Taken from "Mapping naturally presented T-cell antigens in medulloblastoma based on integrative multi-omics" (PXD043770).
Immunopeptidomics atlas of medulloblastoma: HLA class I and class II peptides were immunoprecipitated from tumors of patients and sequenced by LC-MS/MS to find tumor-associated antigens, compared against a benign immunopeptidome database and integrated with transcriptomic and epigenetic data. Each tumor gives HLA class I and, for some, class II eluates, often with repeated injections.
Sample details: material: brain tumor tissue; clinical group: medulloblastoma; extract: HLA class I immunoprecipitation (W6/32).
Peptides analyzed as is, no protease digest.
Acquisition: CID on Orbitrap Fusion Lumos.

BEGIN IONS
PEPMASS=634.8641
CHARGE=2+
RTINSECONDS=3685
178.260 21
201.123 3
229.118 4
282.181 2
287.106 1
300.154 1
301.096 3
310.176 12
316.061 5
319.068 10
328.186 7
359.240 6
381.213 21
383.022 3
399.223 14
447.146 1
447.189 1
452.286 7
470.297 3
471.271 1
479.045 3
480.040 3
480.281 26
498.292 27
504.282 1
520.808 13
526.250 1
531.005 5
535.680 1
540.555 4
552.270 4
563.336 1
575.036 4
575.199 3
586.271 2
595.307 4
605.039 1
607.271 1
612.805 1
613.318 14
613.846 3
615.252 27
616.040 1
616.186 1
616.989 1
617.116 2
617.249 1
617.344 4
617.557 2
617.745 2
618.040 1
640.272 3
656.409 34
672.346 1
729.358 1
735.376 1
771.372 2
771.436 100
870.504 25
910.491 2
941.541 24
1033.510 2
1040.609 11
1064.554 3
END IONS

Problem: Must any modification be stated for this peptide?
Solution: No, there is none to report.

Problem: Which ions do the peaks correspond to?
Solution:
| m/z | ion |
|---|---|
| 359.240 | y3 +LAR |
| 656.409 | y6 +PSI |
| 771.436 | y7 +D |
| 870.504 | y8 +V |
| 941.541 | y9 +A |
| 471.271 | y9++ |
| 1040.609 | y10 +V |
| 520.808 | y10++ |
| 229.118 | b2 +EV |
| 328.186 | b3 +V |
| 399.223 | b4 +A |
| 498.292 | b5 +V |
| 613.318 | b6 +D |
| 910.491 | b9 +PSI |
| 310.176 | b3-H2O |
| 381.213 | b4-H2O |
| 480.281 | b5-H2O |
| 595.307 | b6-H2O |
| 201.123 | a2 |
| 470.297 | a5 |

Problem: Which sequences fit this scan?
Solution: EVVAVDPSILAR - high, 99%

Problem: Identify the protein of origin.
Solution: Nipped-B-like protein (NIPBL, Q6KC79), residues 1798 to 1809.